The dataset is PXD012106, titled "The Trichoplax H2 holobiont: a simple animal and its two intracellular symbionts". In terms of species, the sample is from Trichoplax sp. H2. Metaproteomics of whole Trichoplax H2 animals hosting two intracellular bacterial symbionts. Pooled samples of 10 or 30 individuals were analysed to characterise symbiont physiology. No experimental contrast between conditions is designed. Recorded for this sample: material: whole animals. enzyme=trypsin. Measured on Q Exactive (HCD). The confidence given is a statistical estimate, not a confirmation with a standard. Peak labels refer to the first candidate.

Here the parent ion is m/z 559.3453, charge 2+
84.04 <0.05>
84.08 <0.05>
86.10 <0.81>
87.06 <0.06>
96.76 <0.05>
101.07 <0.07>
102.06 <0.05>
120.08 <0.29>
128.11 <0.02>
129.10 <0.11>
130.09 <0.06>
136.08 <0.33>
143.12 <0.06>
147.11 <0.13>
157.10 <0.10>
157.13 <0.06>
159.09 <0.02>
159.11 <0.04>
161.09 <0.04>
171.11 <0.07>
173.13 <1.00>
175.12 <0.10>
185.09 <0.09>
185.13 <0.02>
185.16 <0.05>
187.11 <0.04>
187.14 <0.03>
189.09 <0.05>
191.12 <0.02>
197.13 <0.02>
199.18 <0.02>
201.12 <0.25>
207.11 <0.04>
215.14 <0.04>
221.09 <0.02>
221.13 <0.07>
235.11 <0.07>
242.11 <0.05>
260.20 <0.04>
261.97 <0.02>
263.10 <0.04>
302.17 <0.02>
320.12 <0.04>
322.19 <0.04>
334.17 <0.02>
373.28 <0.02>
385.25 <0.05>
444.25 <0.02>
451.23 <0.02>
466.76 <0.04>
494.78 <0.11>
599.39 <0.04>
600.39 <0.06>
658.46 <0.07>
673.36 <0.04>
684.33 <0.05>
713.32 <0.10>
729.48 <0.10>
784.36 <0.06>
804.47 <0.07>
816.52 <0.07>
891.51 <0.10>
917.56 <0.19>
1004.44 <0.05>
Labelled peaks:
  84.08 Imm-K-NH3
  86.10 Imm-L/I
  129.10 y1-H2O
  130.09 y1-NH3
  147.11 y1
  157.13 int(AL-CO)
  161.09 int(TS-CO)
  173.13 a2
  185.13 int(AL)
  187.14 int(IT-CO)
  189.09 int(TS)
  197.13 int(IT-H2O)
  201.12 b2
  215.14 int(IT)
  260.20 y2
  302.17 b3
  373.28 y3
  729.48 y7
  816.52 y8
  917.56 y9
Proposed peptide: SITSATALLIK 99%
Modifications: none
Formula: C50H92N12O16
Precursor mass error: +0.6 ppm
Share of listed intensity explained: 53%
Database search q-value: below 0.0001
From protein: FERM domain-containing protein (TRIADDRAFT_19795, B3RHY4)
Protein positions: 2243-2253
Observed mass: 1116.676 Da
Likely interfering peptide: IGYAFDEFR, 2+, precursor 559.27. Ions: b2 171.11, y1 175.12, y2 322.19, b3 334.17, y3 451.23, y5 713.32, y6 784.36